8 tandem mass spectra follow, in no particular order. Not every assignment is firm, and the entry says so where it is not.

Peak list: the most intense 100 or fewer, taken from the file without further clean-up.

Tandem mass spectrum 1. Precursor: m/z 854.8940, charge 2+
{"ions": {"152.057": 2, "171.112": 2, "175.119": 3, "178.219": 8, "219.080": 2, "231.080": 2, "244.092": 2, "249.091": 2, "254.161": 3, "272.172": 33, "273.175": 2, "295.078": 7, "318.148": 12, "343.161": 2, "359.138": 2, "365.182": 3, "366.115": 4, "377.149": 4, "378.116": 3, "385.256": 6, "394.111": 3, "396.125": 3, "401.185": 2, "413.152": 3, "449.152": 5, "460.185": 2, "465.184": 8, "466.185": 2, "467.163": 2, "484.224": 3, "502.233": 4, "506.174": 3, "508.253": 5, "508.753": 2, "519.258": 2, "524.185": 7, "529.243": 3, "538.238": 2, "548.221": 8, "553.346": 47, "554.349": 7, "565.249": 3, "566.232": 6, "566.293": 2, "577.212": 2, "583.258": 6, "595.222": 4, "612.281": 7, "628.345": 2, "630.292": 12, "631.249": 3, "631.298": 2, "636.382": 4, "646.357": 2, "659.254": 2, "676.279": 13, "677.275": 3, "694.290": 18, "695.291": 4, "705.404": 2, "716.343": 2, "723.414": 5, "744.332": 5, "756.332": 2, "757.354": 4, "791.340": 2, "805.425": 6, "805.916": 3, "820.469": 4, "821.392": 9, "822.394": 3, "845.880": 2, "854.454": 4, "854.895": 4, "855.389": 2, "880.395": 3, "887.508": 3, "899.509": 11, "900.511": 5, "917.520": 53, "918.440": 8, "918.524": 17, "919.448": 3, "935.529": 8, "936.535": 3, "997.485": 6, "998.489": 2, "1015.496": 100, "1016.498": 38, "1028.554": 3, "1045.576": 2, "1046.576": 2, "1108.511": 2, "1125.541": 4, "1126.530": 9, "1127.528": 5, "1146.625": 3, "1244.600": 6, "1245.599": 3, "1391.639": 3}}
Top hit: VAM(ox)M(ox)TQPPST(ph)PALPR [very likely, 85%]; VAM(ox)M(ox)TQPPS(ph)TPALPR [long shot, 10%]
Molecular formula: C69H118N19O25PS2
Theoretical neutral mass: 1707.7725 Da
Backbone bonds with an ion: 11 of 14
Marked peaks under the best match:
mz,ion
175.12,y1
272.17,y2
385.26,y3
553.35,y5
821.39,y7
918.44,y8
1015.50,y9
508.25,y9 2+
1244.60,y11
1391.64,y12
171.11,b2
318.15,b3
465.18,b4
566.23,b5
694.29,b6
791.34,b7
254.16,y2-H2O
636.38,y6-H3PO4
716.34,y6-H2O
723.41,y7-H3PO4
820.47,y8-H3PO4
917.52,y9-H3PO4
997.49,y9-H2O
1045.58,y10-H3PO4
1125.54,y10-H2O
1126.53,y10-NH3
1146.63,y11-H3PO4
401.19,b4-CH4SO
502.23,b5-CH4SO
548.22,b5-H2O
630.29,b6-CH4SO
676.28,b6-H2O
538.24,a5
845.88,p-H2O 2+
854.90,p 2+
219.08,int(AM(ox))
231.08,int(M(ox)T-H2O)
249.09,int(M(ox)T)
295.08,int(M(ox)M(ox))
359.14,int(M(ox)TQ-H2O)
366.12,int(AM(ox)M(ox))
377.15,int(M(ox)TQ)
378.12,int(M(ox)M(ox)T-H2O)
396.13,int(M(ox)M(ox)T)
467.16,int(AM(ox)M(ox)T)
524.19,int(M(ox)M(ox)TQ)
631.25,int(PPST(ph)PA)
273.18,y2 isotope
466.19,b4 isotope
508.75,y9 2+ isotope
554.35,y5 isotope
631.30,b6-CH4SO isotope
677.28,b6-H2O isotope
695.29,b6 isotope
822.39,y7 isotope
855.39,p 2+ isotope
918.52,y9-H3PO4 isotope
919.45,y8 isotope
998.49,y9-H2O isotope
1016.50,y9 isotope
1046.58,y10-H3PO4 isotope
1127.53,y10-NH3 isotope
1245.60,y11 isotope

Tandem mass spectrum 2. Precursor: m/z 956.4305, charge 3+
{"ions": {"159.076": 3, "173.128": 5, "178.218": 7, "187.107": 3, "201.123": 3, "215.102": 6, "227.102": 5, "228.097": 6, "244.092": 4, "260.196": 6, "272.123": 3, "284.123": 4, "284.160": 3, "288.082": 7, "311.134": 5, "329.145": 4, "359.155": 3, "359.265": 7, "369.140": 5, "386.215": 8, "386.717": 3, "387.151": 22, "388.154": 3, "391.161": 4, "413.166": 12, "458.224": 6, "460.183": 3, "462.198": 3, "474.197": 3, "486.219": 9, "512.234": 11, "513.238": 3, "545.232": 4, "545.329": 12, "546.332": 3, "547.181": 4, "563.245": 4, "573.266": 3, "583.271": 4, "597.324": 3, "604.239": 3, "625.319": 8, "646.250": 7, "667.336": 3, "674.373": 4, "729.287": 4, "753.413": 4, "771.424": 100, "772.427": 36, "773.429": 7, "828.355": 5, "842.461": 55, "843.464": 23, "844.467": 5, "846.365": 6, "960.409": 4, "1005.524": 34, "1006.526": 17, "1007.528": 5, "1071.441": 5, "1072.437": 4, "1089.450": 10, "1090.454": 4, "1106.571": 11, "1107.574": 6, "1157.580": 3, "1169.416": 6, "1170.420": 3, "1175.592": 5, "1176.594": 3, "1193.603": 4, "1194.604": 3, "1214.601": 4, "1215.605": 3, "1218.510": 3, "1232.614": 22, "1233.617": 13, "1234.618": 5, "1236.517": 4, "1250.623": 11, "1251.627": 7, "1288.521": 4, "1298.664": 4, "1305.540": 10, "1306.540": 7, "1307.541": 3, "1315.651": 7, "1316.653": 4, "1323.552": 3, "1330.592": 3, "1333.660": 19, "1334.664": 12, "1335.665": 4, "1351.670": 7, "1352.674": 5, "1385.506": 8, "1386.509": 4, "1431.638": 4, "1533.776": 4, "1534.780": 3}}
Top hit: VDGDVC(cam)SLNEFSITGS(ph)TYAPEGEVLK [very likely, 90%]
Molecular formula: C120H188N29O48PS
Theoretical neutral mass: 2866.2620 Da
Backbone bonds with an ion: 20 of 25
Marked peaks:
mz,ion
260.20,y2
359.27,y3
545.33,y5
674.37,y6
771.42,y7
386.22,y7 2+
842.46,y8
1005.52,y9
1106.57,y10
1330.59,y12
1431.64,y13
215.10,b2
272.12,b3
387.15,b4
486.22,b5
646.25,b6
846.37,b8
960.41,b9
1089.45,b10
1236.52,b11
1323.55,b12
753.41,y7-H2O
1175.59,y11-H3PO4
1232.61,y12-H3PO4
1333.66,y13-H3PO4
667.34,y13-H3PO4 2+
1533.78,y15-H3PO4
369.14,b4-H2O
828.36,b8-H2O
1071.44,b10-H2O
1218.51,b11-H2O
1305.54,b12-H2O
187.11,a2
359.16,a4
458.22,a5
159.08,int(TG)
173.13,int(SL-CO)
201.12,int(SL)
227.10,int(PE)
244.09,int(NE)
284.12,int(PEG)
288.08,int(DGD)
391.16,int(NEF)
413.17,int(PEGE)
512.23,int(PEGEV)
625.32,int(PEGEVL)
386.72,y7 2+ isotope
388.15,b4 isotope
513.24,int(PEGEV) isotope
546.33,y5 isotope
772.43,y7 isotope
773.43,y7 2nd isotope
843.46,y8 isotope
844.47,y8 2nd isotope
1006.53,y9 isotope
1007.53,y9 2nd isotope
1072.44,b10-H2O isotope
1090.45,b10 isotope
1107.57,y10 isotope
1176.59,y11-H3PO4 isotope
1233.62,y12-H3PO4 isotope
1234.62,y12-H3PO4 2nd isotope
1306.54,b12-H2O isotope
1307.54,b12-H2O 2nd isotope
1334.66,y13-H3PO4 isotope
1335.67,y13-H3PO4 2nd isotope
1534.78,y15-H3PO4 isotope

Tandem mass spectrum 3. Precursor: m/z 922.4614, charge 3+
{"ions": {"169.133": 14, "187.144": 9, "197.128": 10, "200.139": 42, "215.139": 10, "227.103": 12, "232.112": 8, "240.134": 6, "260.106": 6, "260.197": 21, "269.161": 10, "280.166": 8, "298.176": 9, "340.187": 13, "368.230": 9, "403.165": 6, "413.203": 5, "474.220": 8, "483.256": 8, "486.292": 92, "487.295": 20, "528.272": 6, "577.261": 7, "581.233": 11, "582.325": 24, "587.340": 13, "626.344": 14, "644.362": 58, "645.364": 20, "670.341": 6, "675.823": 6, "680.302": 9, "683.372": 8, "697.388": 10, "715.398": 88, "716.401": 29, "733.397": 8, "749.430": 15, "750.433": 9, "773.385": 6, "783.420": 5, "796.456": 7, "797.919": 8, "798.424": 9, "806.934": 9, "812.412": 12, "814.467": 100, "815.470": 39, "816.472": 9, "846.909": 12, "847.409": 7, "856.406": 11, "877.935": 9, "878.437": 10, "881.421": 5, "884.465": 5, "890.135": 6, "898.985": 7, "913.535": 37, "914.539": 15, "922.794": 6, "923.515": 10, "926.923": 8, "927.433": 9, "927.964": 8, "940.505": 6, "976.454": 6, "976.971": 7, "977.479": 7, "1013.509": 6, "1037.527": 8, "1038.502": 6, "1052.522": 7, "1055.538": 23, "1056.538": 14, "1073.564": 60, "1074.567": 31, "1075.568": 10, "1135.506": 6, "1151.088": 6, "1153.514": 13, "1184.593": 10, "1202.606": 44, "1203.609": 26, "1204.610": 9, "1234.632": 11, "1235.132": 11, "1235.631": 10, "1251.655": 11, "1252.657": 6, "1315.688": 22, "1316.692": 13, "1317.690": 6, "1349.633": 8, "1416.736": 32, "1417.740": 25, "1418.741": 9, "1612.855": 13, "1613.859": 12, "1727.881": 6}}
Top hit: AKS(ph)VDVTEKDPVTLEC(cam)VVAGTPELK [near certain, 99%]
Molecular formula: C116H198N29O44PS
Theoretical neutral mass: 2764.3606 Da
Backbone bonds with an ion: 16 of 24
Marked peaks:
mz,ion
260.20,y2
486.29,y4
587.34,y5
644.36,y6
715.40,y7
814.47,y8
913.54,y9
1073.56,y10
1202.61,y11
1315.69,y12
1416.74,y13
1612.86,y15
806.93,y15 2+
1727.88,y16
200.14,b2
581.23,b5
680.30,b6
1153.51,b10
577.26,b10 2+
1349.63,b12
846.91,b15 2+
926.92,b16 2+
976.45,b17 2+
626.34,y6-H2O
697.39,y7-H2O
796.46,y8-H2O
1184.59,y11-H2O
798.42,y15-NH3 2+
1234.63,y23-H3PO4 2+
269.16,b3-H3PO4
368.23,b4-H3PO4
483.26,b5-H3PO4
582.33,b6-H3PO4
683.37,b7-H3PO4
812.41,b8-H3PO4
940.51,b9-H3PO4
1055.54,b10-H3PO4
1135.51,b10-H2O
528.27,b10-H3PO4 2+
1251.66,b12-H3PO4
733.40,b14-H3PO4 2+
773.39,b14-H2O 2+
797.92,b15-H3PO4 2+
877.94,b16-H3PO4 2+
169.13,int(PV-CO)
187.14,int(TL-CO)
197.13,int(PV)
215.14,int(TL)
227.10,int(PE)
232.11,int(C(cam)V-CO)
260.11,int(C(cam)V)
280.17,int(PVT-H2O)
298.18,int(PVT)
340.19,int(PEL)
403.17,int(LEC(cam))
413.20,int(DPVT)
474.22,int(TEKD)
487.30,y4 isotope
645.36,y6 isotope
716.40,y7 isotope
815.47,y8 isotope
816.47,y8 2nd isotope
847.41,b15 2+ isotope
878.44,b16-H3PO4 2+ isotope
914.54,y9 isotope
927.43,b16 2+ isotope
976.97,b17 2+ isotope
977.48,b17 2+ 2nd isotope
1056.54,b10-H3PO4 isotope
1074.57,y10 isotope
1075.57,y10 2nd isotope
1203.61,y11 isotope
1204.61,y11 2nd isotope
1235.13,y23-H3PO4 2+ isotope
1235.63,y23-H3PO4 2+ 2nd isotope
1252.66,b12-H3PO4 isotope
1316.69,y12 isotope
1317.69,y12 2nd isotope
1417.74,y13 isotope
1418.74,y13 2nd isotope
1613.86,y15 isotope

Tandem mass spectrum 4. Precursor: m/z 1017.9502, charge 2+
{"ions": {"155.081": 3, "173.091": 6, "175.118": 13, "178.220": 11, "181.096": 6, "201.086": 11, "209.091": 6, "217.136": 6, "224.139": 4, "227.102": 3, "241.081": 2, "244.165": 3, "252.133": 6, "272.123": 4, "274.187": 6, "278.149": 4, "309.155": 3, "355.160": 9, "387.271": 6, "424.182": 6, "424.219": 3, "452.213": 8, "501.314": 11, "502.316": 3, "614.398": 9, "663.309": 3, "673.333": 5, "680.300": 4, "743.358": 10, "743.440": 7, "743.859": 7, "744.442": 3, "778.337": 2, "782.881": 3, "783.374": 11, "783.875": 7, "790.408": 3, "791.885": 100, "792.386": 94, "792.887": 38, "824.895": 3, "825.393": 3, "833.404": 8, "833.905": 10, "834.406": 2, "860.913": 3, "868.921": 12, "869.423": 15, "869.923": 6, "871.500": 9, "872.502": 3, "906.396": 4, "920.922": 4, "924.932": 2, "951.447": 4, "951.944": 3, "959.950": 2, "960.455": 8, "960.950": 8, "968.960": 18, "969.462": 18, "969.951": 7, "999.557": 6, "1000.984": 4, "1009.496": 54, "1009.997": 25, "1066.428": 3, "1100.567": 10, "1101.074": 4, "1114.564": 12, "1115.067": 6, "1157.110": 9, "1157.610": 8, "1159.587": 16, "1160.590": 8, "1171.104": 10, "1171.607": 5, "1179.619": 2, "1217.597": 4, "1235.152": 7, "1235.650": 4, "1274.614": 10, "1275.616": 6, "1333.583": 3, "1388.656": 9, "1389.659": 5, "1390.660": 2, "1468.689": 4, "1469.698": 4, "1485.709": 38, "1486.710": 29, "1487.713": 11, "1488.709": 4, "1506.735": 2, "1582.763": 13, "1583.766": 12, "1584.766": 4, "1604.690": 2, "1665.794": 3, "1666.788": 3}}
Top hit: AEAT(ph)PPNDC(cam)QQELNLVR [near certain, 99%]
Molecular formula: C80H132N25O33PS
Theoretical neutral mass: 2033.8878 Da
Backbone bonds with an ion: 15 of 16
Marked peaks:
mz,ion
175.12,y1
274.19,y2
387.27,y3
501.31,y4
614.40,y5
743.44,y6
871.50,y7
999.56,y8
1159.59,y9
1274.61,y10
1388.66,y11
1485.71,y12
743.36,y12 2+
1582.76,y13
791.89,y13 2+
201.09,b2
272.12,b3
1468.69,y12-NH3
782.88,y13-H2O 2+
783.37,y13-NH3 2+
1665.79,y14-H3PO4
833.40,y14-H3PO4 2+
868.92,y15-H3PO4 2+
355.16,b4-H3PO4
452.21,b5-H3PO4
663.31,b7-H3PO4
778.34,b8-H3PO4
1066.43,b10-H3PO4
173.09,a2
968.96,p-H3PO4 2+
309.16,int(PPN)
424.18,int(PPND)
502.32,y4 isotope
743.86,y12 2+ isotope
744.44,y6 isotope
783.88,y13-NH3 2+ isotope
792.39,y13 2+ isotope
792.89,y13 2+ 2nd isotope
833.91,y14-H3PO4 2+ isotope
834.41,y14-H3PO4 2+ 2nd isotope
869.42,y15-H3PO4 2+ isotope
869.92,y15-H3PO4 2+ 2nd isotope
872.50,y7 isotope
969.46,p-H3PO4 2+ isotope
969.95,p-H3PO4 2+ 2nd isotope
1160.59,y9 isotope
1275.62,y10 isotope
1389.66,y11 isotope
1390.66,y11 2nd isotope
1469.70,y12-NH3 isotope
1486.71,y12 isotope
1487.71,y12 2nd isotope
1488.71,y12 3rd isotope
1583.77,y13 isotope
1584.77,y13 2nd isotope
1666.79,y14-H3PO4 isotope

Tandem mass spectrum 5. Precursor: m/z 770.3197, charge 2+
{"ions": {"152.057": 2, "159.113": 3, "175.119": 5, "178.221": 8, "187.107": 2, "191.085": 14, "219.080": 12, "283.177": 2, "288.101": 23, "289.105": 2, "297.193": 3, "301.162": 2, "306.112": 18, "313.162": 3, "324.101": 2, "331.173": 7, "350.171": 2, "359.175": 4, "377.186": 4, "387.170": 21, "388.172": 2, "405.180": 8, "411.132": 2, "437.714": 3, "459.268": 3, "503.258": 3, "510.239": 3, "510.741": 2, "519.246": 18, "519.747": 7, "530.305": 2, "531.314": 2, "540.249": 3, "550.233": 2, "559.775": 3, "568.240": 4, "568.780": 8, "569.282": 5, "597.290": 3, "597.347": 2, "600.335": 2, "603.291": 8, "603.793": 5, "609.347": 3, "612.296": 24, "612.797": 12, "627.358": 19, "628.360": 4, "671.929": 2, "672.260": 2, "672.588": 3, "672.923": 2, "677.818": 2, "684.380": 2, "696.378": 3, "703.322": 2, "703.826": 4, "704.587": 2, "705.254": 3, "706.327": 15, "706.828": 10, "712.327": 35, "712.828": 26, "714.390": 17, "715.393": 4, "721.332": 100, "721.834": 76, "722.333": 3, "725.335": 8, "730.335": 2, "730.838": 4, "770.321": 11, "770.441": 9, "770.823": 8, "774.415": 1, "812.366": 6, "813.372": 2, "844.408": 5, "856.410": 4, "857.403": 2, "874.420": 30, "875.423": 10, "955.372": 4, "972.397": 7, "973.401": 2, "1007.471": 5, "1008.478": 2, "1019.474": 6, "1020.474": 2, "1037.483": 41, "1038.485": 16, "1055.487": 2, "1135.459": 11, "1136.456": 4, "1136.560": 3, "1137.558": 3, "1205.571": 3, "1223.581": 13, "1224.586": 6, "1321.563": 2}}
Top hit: SMSVYC(cam)SPAKSS(ph)R [likely, 80%]; SMSVYC(cam)SPAKS(ph)SR [long shot, 20%]
Marked peaks under the best match:
mz,ion
175.12,y1
725.34,y6
812.37,y7
972.40,y8
1135.46,y9
1321.56,y11
219.08,b2
306.11,b3
405.18,b4
568.24,b5
331.17,y3-H3PO4
411.13,y3-H2O
459.27,y4-H3PO4
530.31,y5-H3PO4
627.36,y6-H3PO4
714.39,y7-H3PO4
874.42,y8-H3PO4
955.37,y8-NH3
437.71,y8-H3PO4 2+
1037.48,y9-H3PO4
519.25,y9-H3PO4 2+
1136.56,y10-H3PO4
568.78,y10-H3PO4 2+
1223.58,y11-H3PO4
612.30,y11-H3PO4 2+
677.82,y12-H3PO4 2+
288.10,b3-H2O
387.17,b4-H2O
550.23,b5-H2O
191.09,a2
377.19,a4
540.25,a5
721.33,p-H3PO4 2+
770.32,p 2+
159.11,int(SV-CO)
187.11,int(SV)
297.19,int(PAK)
324.10,int(YC(cam))
350.17,int(SVY)
289.11,b3-H2O isotope
388.17,b4-H2O isotope
519.75,y9-H3PO4 2+ isotope
569.28,y10-H3PO4 2+ isotope
612.80,y11-H3PO4 2+ isotope
628.36,y6-H3PO4 isotope
715.39,y7-H3PO4 isotope
721.83,p-H3PO4 2+ isotope
722.33,p-H3PO4 2+ 2nd isotope
770.82,p 2+ isotope
813.37,y7 isotope
875.42,y8-H3PO4 isotope
973.40,y8 isotope
1038.49,y9-H3PO4 isotope
1136.46,y9 isotope
1137.56,y10-H3PO4 isotope
1224.59,y11-H3PO4 isotope

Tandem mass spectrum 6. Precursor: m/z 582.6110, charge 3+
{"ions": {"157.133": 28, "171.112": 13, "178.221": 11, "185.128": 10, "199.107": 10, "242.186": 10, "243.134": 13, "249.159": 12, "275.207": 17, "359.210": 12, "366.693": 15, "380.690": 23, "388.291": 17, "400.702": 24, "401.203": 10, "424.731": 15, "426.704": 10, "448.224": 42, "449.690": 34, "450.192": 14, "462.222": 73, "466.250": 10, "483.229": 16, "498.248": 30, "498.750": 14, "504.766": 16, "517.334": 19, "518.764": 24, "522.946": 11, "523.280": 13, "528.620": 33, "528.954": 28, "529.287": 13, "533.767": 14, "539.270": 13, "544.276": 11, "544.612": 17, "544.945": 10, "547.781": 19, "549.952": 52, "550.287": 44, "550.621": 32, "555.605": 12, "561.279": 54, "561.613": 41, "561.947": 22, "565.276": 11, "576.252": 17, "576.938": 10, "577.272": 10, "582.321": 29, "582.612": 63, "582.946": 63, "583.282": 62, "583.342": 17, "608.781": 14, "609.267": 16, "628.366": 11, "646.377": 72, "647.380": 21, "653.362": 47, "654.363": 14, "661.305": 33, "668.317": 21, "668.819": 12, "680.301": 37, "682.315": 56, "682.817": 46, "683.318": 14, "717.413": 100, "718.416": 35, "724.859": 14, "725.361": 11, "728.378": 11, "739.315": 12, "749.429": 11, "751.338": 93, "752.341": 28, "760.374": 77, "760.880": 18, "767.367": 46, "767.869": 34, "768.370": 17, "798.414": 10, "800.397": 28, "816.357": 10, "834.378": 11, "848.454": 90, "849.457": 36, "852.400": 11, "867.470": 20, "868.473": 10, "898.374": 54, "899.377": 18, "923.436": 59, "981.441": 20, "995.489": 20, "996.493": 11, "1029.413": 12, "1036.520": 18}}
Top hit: KAIT(ph)DAAM(ox)MAEELKK [near certain, 99%]
Molecular formula: C70H125N18O27PS2
Theoretical neutral mass: 1744.8141 Da
Backbone bonds with an ion: 9 of 14
Marked peaks:
mz,ion
275.21,y2
388.29,y3
517.33,y4
646.38,y5
717.41,y6
359.21,y6 2+
848.45,y7
424.73,y7 2+
995.49,y8
498.25,y8 2+
533.77,y9 2+
609.27,b5
680.30,b6
751.34,b7
898.37,b8
449.69,b8 2+
1029.41,b9
628.37,y5-H2O
466.25,y8-CH4SO 2+
668.32,y12-H3PO4 2+
724.86,y13-H3PO4 2+
760.37,y14-H3PO4 2+
653.36,b7-H3PO4
800.40,b8-H3PO4
834.38,b8-CH4SO
400.70,b8-H3PO4 2+
549.95,p-H3PO4 3+
561.28,p-CH4SO 3+
576.94,p-NH3 3+
582.61,p 3+
157.13,int(AI-CO)
185.13,int(AI)
242.19,int(LK)
243.13,int(EL)
401.20,b8-H3PO4 2+ isotope
450.19,b8 2+ isotope
498.75,y8 2+ isotope
550.29,p-H3PO4 3+ isotope
550.62,p-H3PO4 3+ 2nd isotope
561.61,p-CH4SO 3+ isotope
561.95,p-CH4SO 3+ 2nd isotope
577.27,p-NH3 3+ isotope
582.95,p 3+ isotope
583.28,p 3+ 2nd isotope
647.38,y5 isotope
654.36,b7-H3PO4 isotope
668.82,y12-H3PO4 2+ isotope
718.42,y6 isotope
725.36,y13-H3PO4 2+ isotope
752.34,b7 isotope
760.88,y14-H3PO4 2+ isotope
849.46,y7 isotope
899.38,b8 isotope
996.49,y8 isotope

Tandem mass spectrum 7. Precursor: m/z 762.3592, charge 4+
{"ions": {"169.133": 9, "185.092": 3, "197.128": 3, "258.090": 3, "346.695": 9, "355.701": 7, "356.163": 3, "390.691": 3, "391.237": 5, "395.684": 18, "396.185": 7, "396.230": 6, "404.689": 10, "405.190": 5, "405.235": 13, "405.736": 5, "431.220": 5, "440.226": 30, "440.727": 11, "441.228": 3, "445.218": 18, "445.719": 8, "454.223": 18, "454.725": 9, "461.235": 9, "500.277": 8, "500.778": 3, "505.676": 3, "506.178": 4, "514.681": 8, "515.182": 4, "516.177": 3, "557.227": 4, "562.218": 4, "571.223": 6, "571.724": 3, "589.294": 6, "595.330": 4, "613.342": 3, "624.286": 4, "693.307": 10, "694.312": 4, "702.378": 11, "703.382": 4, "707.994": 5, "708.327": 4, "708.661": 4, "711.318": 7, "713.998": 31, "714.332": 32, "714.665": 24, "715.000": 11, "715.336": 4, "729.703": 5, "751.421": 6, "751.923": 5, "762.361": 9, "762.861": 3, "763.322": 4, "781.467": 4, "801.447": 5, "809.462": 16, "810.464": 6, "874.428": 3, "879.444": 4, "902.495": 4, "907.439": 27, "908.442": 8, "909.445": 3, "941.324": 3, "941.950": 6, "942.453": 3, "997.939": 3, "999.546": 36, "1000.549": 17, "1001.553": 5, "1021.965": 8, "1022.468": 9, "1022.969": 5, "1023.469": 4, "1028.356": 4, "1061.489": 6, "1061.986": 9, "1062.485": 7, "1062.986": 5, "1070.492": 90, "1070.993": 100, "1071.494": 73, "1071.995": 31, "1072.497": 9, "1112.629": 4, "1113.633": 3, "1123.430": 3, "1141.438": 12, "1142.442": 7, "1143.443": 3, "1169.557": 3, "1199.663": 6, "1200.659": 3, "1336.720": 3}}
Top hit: RKS(ph)TASPVPC(cam)EEQC(cam)HSLPTVLQGQEK [likely, 80%]; RKST(ph)ASPVPC(cam)EEQC(cam)HSLPTVLQGQEK [long shot, 15%]
Marked peaks under the best match:
mz,ion
461.24,y4
589.29,y5
702.38,y6
801.45,y7
902.50,y8
999.55,y9
500.28,y9 2+
1112.63,y10
1199.66,y11
1336.72,y12
941.95,y16 2+
1021.97,y17 2+
1070.49,y18 2+
714.00,y18 3+
624.29,b5
711.32,b6
356.16,b6 2+
404.69,b7 2+
907.44,b8
454.22,b8 2+
1061.49,y18-H2O 2+
1061.99,y18-NH3 2+
613.34,b6-H3PO4
693.31,b6-H2O
355.70,b7-H3PO4 2+
395.68,b7-H2O 2+
809.46,b8-H3PO4
405.24,b8-H3PO4 2+
445.22,b8-H2O 2+
879.44,a8
762.36,p 4+
169.13,int(PV-CO)
185.09,int(SP)
197.13,int(PV)
258.09,int(PC(cam))
516.18,int(PC(cam)EE)
396.19,b7-H2O 2+ isotope
405.19,b7 2+ isotope
405.74,b8-H3PO4 2+ isotope
445.72,b8-H2O 2+ isotope
454.73,b8 2+ isotope
500.78,y9 2+ isotope
694.31,b6-H2O isotope
703.38,y6 isotope
714.33,y18 3+ isotope
714.67,y18 3+ 2nd isotope
715.00,y18 3+ 3rd isotope
810.46,b8-H3PO4 isotope
908.44,b8 isotope
909.45,b8 2nd isotope
942.45,y16 2+ isotope
1000.55,y9 isotope
1001.55,y9 2nd isotope
1022.47,y17 2+ isotope
1022.97,y17 2+ 2nd isotope
1023.47,y17 2+ 3rd isotope
1062.49,y18-NH3 2+ isotope
1062.99,y18-NH3 2+ 2nd isotope
1070.99,y18 2+ isotope
1071.49,y18 2+ 2nd isotope
1072.00,y18 2+ 3rd isotope
1113.63,y10 isotope
1200.66,y11 isotope

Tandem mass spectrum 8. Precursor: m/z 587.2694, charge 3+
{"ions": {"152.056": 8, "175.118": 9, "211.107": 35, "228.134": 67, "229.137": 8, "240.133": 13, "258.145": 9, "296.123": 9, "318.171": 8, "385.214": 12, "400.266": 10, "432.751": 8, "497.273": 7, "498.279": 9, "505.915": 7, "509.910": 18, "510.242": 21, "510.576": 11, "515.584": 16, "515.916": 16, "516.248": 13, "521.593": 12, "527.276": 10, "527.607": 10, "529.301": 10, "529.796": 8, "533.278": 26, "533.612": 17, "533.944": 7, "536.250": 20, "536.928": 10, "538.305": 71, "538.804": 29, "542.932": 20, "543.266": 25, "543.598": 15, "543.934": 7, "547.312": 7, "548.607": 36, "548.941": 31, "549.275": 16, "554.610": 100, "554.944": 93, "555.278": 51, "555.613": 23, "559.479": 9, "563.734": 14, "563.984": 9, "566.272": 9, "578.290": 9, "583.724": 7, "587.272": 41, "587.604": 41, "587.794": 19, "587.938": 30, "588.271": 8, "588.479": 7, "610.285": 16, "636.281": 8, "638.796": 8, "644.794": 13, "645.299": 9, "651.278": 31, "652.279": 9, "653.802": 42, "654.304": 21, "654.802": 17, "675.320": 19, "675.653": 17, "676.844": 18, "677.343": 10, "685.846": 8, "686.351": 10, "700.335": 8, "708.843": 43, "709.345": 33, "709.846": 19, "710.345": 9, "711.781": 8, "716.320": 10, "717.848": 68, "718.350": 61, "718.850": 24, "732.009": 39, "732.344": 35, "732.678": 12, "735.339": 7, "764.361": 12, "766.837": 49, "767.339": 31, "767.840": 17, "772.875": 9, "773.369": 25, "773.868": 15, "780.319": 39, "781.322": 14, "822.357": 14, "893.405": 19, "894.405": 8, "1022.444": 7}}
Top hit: VQKSS(ph)KELEDM(ox)NQK [toss-up, 60%]; VQKS(ph)SKELEDM(ox)NQK [toss-up, 40%]
Marked peaks under the best match:
mz,ion
536.25,y4
651.28,y5
780.32,y6
893.41,y7
1022.44,y8
766.84,y12 2+
228.13,b2
258.15,y2-NH3
716.32,y6-CH4SO
610.29,y10-H3PO4 2+
653.80,y11-H3PO4 2+
717.85,y12-H3PO4 2+
822.36,y13-NH3 2+
211.11,b2-NH3
385.21,b7-H3PO4 2+
554.61,p-H3PO4 3+
587.27,p 3+
229.14,b2 isotope
554.94,p-H3PO4 3+ isotope
555.28,p-H3PO4 3+ 2nd isotope
555.61,p-H3PO4 3+ 3rd isotope
587.60,p 3+ isotope
587.94,p 3+ 2nd isotope
588.27,p 3+ 3rd isotope
652.28,y5 isotope
654.30,y11-H3PO4 2+ isotope
654.80,y11-H3PO4 2+ 2nd isotope
718.35,y12-H3PO4 2+ isotope
718.85,y12-H3PO4 2+ 2nd isotope
767.34,y12 2+ isotope
767.84,y12 2+ 2nd isotope
781.32,y6 isotope
894.41,y7 isotope

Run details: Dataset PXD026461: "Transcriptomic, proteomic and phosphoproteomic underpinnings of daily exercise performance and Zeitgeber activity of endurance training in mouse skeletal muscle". The sample was obtained from Mus musculus.